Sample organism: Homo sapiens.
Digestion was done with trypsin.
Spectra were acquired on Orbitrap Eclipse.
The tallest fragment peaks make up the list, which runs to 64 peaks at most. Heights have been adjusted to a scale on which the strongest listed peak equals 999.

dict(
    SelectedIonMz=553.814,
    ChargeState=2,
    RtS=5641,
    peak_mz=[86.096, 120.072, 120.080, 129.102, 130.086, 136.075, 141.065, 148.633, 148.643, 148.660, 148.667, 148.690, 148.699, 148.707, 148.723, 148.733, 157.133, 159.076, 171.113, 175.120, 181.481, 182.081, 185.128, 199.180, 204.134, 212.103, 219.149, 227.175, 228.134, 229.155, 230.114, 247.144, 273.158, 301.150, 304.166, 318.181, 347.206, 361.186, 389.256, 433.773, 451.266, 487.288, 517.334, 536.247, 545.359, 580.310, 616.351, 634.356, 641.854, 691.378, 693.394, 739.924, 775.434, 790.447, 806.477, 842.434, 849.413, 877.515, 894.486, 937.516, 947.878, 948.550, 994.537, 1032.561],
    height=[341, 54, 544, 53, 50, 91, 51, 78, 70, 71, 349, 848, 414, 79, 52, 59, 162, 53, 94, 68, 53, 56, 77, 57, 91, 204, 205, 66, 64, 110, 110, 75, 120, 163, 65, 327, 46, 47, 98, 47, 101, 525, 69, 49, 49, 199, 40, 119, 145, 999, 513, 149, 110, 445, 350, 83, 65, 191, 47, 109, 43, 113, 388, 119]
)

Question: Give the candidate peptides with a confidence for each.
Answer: GTAAILEYLR
Conf.: very high
Other contenders: none

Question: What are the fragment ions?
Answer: y1 at 175.120; y3 at 451.266; y4 at 580.310; y5 at 693.394; y6 at 806.477; y7 at 877.515; y8 at 948.550; b2 at 159.076; b3 at 230.114; b4 at 301.150; b2-H2O at 141.065; b3-H2O at 212.103; a4 at 273.158; immonium L/I at 86.096; immonium Y at 136.075
Probably mixed in: IGFVGFPSVGK (2+), giving b2 at 171.113; y2 at 204.134; b3 at 318.181; y5 at 487.288; y6 at 634.356; y7 at 691.378; y8 at 790.447; y9 at 937.516; y10 at 994.537